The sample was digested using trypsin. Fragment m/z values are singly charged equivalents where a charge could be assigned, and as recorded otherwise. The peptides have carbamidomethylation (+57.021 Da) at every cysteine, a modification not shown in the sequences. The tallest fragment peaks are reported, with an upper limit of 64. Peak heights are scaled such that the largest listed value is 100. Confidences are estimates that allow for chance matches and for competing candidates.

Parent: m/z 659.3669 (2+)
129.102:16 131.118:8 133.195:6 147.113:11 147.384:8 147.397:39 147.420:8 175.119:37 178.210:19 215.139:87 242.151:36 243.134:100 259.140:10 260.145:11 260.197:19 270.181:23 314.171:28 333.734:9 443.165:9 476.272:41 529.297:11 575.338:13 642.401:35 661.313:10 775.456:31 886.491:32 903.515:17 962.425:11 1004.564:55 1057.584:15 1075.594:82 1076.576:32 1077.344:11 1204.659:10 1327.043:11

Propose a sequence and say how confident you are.
IEATQSLVTDIK
Confidence: confident, 99%

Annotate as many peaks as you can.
{"b2": 243.13, "a2": 215.14, "y10": 1075.59, "y9": 1004.56, "y4": 476.27, "y8-NH3": 886.49, "y7": 775.46, "b3": 314.17, "y2": 260.20, "y8": 903.52, "y1-H2O": 129.10, "y10-H2O": 1057.58, "y5": 575.34, "y10-H2O++": 529.30, "y1": 147.11}

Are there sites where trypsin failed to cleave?
No missed sites.